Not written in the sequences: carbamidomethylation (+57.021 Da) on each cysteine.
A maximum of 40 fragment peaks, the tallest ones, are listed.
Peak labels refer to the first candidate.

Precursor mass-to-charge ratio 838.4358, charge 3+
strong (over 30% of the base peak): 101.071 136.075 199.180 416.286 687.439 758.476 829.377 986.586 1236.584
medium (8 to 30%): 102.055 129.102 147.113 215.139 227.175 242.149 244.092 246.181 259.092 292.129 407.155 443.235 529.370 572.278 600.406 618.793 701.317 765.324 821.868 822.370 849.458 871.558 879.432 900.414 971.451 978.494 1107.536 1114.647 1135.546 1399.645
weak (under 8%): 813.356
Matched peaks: 101.071 immonium Q | 102.055 immonium E | 129.102 y1-H2O+ | 136.075 immonium Y | 147.113 y1+ | 199.180 a2+ | 227.175 b2+ | 242.149 LQ internal | 244.092 QD internal | 246.181 y2+ | 259.092 EE internal | 292.129 YQ internal | 407.155 YQD internal | 416.286 y4+ | 529.370 y5+ | 600.406 y6+ | 618.793 b11++ | 687.439 y7+ | 758.476 y8+ | 813.356 b14-NH3++ | 821.868 b14++ | 822.370 b14++ isotope | 849.458 b8+ | 871.558 y9+ | 978.494 b9+ | 986.586 y10+ | 1107.536 b10+ | 1114.647 y11+ | 1135.546 y21-NH3++ | 1236.584 b11+ | 1399.645 b12+
Suggested sequence: ILQNSHGVEEEYQDLASALGLVK
Estimated confidence: firm
Modifications: none; Molecular formula: C110H177N29O38; Theoretical neutral mass: 2512.2809 Da; Explained intensity: 85%; Cleavages seen: 15 of 22; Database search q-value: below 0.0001; Residues the ladder does not order: Q3-V8, G20-L21

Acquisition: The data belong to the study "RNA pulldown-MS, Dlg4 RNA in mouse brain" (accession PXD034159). The analysed material came from Mus musculus. Sample details: material: brain lysate; extract: RNA pulldown eluate (biotin elution). Enzyme: trypsin. Instrument for these spectra: Q Exactive HF.